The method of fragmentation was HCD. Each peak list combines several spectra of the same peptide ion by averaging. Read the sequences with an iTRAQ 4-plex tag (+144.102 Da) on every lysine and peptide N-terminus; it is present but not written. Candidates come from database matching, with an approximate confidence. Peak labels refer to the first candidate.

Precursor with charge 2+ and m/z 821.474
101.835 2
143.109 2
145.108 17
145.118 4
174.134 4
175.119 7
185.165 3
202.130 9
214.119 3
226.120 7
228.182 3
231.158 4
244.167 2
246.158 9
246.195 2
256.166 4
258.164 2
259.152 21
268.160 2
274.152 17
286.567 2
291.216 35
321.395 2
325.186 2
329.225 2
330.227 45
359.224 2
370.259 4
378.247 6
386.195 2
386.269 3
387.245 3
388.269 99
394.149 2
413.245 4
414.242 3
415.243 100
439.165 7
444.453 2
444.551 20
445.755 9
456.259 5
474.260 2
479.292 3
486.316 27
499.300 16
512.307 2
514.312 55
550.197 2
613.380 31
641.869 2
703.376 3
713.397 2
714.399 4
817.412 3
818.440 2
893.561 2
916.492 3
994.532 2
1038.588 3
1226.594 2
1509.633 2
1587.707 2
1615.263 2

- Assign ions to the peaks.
  291.216 -> y(1), 388.269 -> y(2), 703.376 -> y(5), 817.412 -> y(6), 916.492 -> y(7), 202.130 -> b(1), 259.152 -> b(2), 415.243 -> b(4), 514.312 -> b(5), 613.380 -> b(6), 370.259 -> y(2)-H2O, 499.300 -> y(3)-H2O, 174.134 -> a(1), 231.158 -> a(2), 330.227 -> a(3), 387.245 -> a(4), 486.316 -> a(5), 214.119 -> internal VN, 256.166 -> internal VGV, 145.108 -> cleaved tag

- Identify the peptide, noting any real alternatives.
  GGVGVVIVNGEEPK
Confidence: 99%

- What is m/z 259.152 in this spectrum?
  m/z 259.152 is due to b(2), that is, the first 2 residues (GG), charge 1+.

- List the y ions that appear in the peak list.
  y1, y2, y5, y6 and y7.